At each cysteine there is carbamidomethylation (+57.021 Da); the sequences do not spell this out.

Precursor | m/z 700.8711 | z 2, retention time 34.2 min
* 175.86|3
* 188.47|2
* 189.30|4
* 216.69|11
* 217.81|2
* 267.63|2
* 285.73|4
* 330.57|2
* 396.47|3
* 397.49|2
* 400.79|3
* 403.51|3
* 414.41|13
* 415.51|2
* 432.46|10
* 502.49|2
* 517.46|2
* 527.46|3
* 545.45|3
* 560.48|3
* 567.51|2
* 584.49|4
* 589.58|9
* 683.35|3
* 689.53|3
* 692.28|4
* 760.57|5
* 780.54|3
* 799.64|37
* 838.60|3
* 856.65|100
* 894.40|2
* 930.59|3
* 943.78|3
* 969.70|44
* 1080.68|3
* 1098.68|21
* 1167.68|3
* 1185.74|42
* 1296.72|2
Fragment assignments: y3 +LDR = 403.51, y4 +V = 502.49, y5 +S = 589.58, y7 +PI = 799.64, y8 +G = 856.65, y9 +I = 969.70, y10 +E = 1098.68, y11 +S = 1185.74, b4 = 432.46, b5 +I = 545.45, y8-H2O = 838.60, y10-H2O = 1080.68, y11-H2O = 1167.68, b4-H2O = 414.41, b5-H2O = 527.46, a5 = 517.46, b4-H2O M+1 = 415.51
Suggested sequence: NTSEIGPISVLDR (high, 99%)
Calculated mass: 1399.7307 Da | Precursor mass error: -2.2 ppm | Share of listed intensity explained: 79% | Bonds covered: 8 of 12 | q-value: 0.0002

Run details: Sample conditions: run type: fraction series; organism: Candidatus Nanohaloarchaeum antarcticus with Halorubrum lacusprofundi (enrichment co-culture); material: cells (whole cell protein extract); extract: SDS-PAGE gel slice, in-gel trypsin digest; fraction: gel slice 52-95 kDa. For digestion, trypsin was used. Run on Orbitrap Fusion Lumos. Low-resolution MS/MS; allow 0.5 m/z on fragment masses.